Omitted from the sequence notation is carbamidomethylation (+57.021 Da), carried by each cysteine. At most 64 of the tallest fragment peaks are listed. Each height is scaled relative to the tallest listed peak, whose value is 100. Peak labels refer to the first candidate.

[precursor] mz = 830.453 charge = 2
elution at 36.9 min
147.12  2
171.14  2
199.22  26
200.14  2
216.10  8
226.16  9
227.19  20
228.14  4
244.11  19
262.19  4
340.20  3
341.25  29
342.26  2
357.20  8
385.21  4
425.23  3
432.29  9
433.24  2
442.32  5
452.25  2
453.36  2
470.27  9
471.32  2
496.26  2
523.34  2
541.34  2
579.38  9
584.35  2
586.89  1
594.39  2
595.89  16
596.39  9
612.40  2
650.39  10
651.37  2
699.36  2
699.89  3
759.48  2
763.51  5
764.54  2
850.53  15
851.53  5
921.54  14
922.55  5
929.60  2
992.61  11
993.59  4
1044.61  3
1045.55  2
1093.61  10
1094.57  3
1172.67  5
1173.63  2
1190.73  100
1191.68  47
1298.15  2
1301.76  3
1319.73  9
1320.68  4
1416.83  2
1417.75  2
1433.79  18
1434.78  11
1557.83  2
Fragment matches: 147.12 (y1+), 199.22 (a2+), 227.19 (b2+), 244.11 (y2-H2O+), 262.19 (y2+), 341.25 (b3+), 357.20 (y3-H2O+), 432.29 (y4+), 433.24 (y4+ isotope), 442.32 (a4+), 452.25 (b4-H2O+), 453.36 (b4-NH3+), 470.27 (b4+), 471.32 (b4+ isotope), 579.38 (y5+), 595.89 (y12++), 650.39 (y6+ or b6-H2O+), 763.51 (y7+), 764.54 (y7+ isotope), 850.53 (y8+), 851.53 (y8+ isotope), 921.54 (y9+), 922.55 (y9+ isotope), 992.61 (y10+), 1093.61 (y11+), 1094.57 (y11+ isotope), 1172.67 (y12-H2O+), 1190.73 (y12+), 1191.68 (y12+ isotope), 1301.76 (y13-H2O+), 1319.73 (y13+), 1320.68 (y13+ isotope), 1433.79 (y14+), 1434.78 (y14+ isotope)
Candidates, best first: {"IINEPTAASLAFGLDK": "99%"}
Calculated mass: 1658.8879 Da
Protein: Chaperone protein DnaK (dnaK, A9A135)
Protein positions: 148-163
Neutral mass: 1658.891 Da
Order taken from the database: L10-A11, G13-L14

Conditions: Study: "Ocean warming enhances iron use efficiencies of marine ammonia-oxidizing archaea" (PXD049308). In terms of species, the sample is from Nitrosopumilus maritimus SCM1. Conditions of this sample: strain: SCM1; material: whole cells; medium: trace metal clean medium with 1 mM ammonia. The protease used was trypsin. Note that the instrument was Orbitrap Fusion. The fragment scans are low resolution (about ±0.5 m/z).